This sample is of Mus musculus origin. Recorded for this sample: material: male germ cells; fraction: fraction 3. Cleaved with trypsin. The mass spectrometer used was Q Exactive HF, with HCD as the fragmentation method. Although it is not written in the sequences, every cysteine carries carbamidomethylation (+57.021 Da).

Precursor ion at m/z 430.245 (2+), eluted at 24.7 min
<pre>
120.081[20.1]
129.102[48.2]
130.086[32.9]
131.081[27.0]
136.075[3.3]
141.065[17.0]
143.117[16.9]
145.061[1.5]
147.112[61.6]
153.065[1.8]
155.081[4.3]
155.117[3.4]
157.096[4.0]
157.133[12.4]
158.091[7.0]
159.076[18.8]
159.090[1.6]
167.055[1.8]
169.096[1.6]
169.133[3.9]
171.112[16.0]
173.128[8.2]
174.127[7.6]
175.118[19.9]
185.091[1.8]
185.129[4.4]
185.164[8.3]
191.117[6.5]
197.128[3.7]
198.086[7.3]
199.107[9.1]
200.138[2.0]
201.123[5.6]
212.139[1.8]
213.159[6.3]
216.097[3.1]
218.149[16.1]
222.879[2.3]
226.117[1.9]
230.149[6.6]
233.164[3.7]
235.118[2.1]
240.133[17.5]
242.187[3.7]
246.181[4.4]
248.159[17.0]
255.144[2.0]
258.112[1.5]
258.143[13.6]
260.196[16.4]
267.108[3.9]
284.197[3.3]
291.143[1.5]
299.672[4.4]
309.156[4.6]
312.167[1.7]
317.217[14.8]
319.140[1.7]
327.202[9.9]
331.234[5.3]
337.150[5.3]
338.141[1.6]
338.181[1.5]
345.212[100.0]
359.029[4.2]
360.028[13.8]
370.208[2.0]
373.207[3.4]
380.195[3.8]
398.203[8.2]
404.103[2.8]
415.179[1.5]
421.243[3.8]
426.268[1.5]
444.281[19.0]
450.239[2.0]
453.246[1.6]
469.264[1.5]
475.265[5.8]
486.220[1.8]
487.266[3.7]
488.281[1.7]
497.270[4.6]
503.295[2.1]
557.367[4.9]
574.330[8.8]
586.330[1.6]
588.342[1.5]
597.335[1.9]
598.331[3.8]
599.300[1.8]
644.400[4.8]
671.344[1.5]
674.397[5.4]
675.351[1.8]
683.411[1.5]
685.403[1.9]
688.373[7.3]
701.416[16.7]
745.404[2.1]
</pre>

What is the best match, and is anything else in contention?
1. GTGSLVPTK | secure, 99%

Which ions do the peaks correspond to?
147.112: y1; 248.159: y2; 345.212: y3; 444.281: y4; 557.367: y5; 644.400: y6; 701.416: y7; 159.076: b2; 216.097: b3; 129.102: y1-H2O; 130.086: y1-NH3; 230.149: y2-H2O; 327.202: y3-H2O; 426.268: y4-H2O; 683.411: y7-H2O; 141.065: b2-H2O; 198.086: b3-H2O; 398.203: b5-H2O; 497.270: b6-H2O; 131.081: a2; 421.243: precursor-H2O^2+; 145.061: int GS; 169.133: int VP-CO; 171.112: int PT-CO; 173.128: int SL-CO; 185.164: int LV-CO; 197.128: int VP; 199.107: int PT; 201.123: int SL; 213.159: int LV; 240.133: int GSL-H2O; 258.143: int GSL

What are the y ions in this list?
y1, y2, y3, y4, y5, y6 and y7.

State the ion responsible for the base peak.
The signal at m/z 345.212 is annotated y3: the last 3 residues (PTK), charge 1+.

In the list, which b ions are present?
b2 and b3.

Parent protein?
DNA endonuclease RBBP8 (Rbbp8, Q80YR6), residues 603 to 611.